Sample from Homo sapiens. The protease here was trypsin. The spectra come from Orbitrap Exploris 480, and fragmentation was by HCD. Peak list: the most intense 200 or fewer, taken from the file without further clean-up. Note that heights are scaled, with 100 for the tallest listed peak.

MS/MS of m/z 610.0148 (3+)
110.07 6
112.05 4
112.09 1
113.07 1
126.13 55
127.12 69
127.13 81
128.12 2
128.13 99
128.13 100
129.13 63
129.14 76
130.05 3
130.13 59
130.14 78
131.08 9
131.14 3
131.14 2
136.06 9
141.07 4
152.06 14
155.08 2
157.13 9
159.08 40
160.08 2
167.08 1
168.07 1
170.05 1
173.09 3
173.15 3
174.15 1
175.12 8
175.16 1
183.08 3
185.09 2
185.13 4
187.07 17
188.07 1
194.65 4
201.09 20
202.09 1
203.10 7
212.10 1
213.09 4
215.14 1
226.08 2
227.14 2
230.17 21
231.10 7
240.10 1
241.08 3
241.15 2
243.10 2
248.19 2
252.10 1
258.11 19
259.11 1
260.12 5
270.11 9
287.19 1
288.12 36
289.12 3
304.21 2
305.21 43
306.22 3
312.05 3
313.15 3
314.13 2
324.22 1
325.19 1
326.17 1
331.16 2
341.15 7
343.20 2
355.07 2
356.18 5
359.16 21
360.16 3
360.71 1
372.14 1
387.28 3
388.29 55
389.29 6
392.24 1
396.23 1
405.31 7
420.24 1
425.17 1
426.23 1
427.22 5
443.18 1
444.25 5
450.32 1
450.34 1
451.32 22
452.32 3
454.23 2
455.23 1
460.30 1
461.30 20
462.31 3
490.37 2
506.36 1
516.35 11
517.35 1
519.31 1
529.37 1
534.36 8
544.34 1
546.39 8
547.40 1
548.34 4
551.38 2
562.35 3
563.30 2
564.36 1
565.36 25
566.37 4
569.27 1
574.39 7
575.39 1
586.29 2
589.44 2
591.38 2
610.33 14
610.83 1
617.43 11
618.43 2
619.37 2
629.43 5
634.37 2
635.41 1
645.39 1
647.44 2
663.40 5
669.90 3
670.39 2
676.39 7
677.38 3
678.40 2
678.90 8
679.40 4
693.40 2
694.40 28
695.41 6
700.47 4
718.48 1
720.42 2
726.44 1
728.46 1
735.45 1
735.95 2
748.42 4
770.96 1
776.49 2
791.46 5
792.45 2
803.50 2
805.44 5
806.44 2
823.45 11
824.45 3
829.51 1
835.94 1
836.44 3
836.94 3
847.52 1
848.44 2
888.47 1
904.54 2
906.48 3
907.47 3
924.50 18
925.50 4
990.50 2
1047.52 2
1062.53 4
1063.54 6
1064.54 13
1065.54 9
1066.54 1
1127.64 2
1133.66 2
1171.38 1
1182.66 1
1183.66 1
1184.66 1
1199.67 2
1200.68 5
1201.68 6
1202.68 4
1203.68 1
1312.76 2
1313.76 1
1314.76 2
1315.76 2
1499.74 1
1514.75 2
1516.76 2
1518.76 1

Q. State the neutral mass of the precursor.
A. It comes to 1827.023 Da, via (m/z − 1.00728) × 3.

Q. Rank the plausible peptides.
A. TGEALK(+304.21)TEENK(+304.21) [high]

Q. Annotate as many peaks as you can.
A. 451.32 y1 +K(+304.21), 565.36 y2 +N, 694.40 y3 +E, 823.45 y4 +E, 924.50 y5 +T, 678.90 y6^2+ +K(+304.21), 735.45 y7^2+ +L, 770.96 y8^2+ +A, 159.08 b2 +TG, 288.12 b3 +E, 359.16 b4 +A, 904.54 b6 +LK(+304.21), 548.34 y2-NH3, 676.39 y3-H2O, 677.38 y3-NH3, 805.44 y4-H2O, 906.48 y5-H2O, 907.47 y5-NH3, 669.90 y6-H2O^2+, 726.44 y7-H2O^2+, 141.07 b2-H2O, 270.11 b3-H2O, 341.15 b4-H2O, 454.23 b5-H2O, 260.12 a3, 331.16 a4, 240.10 internal GEA-H2O, 258.11 internal GEA, 617.43 internal ALK(+304.21), 629.43 internal LK(+304.21)T-H2O, 645.39 internal K(+304.21)TE-H2O, 647.44 internal LK(+304.21)T, 663.40 internal K(+304.21)TE, 718.48 internal ALK(+304.21)T, 776.49 internal LK(+304.21)TE, 792.45 internal K(+304.21)TEE, 305.21 tag ion, 126.13 reporter ion, 127.12 reporter ion, 127.13 reporter ion, 128.12 reporter ion, 128.13 reporter ion, 128.13 reporter ion, 129.13 reporter ion, 129.14 reporter ion, 130.13 reporter ion, 130.14 reporter ion, 131.14 reporter ion, 131.14 reporter ion, 160.08 b2 M+1, 259.11 internal GEA M+1, 289.12 b3 M+1, 306.22 tag ion M+1, 360.16 b4 M+1, 452.32 y1 M+1, 566.37 y2 M+1, 618.43 internal ALK(+304.21) M+1, 670.39 y6-H2O^2+ M+1, 679.40 y6^2+ M+1, 695.41 y3 M+1, 735.95 y7^2+ M+1, 806.44 y4-H2O M+1, 824.45 y4 M+1, 925.50 y5 M+1

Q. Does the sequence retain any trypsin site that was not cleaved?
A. Total missed: 1 (after K6).

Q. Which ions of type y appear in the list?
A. y1, y2, y3, y4, y5, y6, y7 and y8.

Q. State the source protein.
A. Apoptosis inhibitor 5 (API5, Q9BZZ5), residues 399 to 409.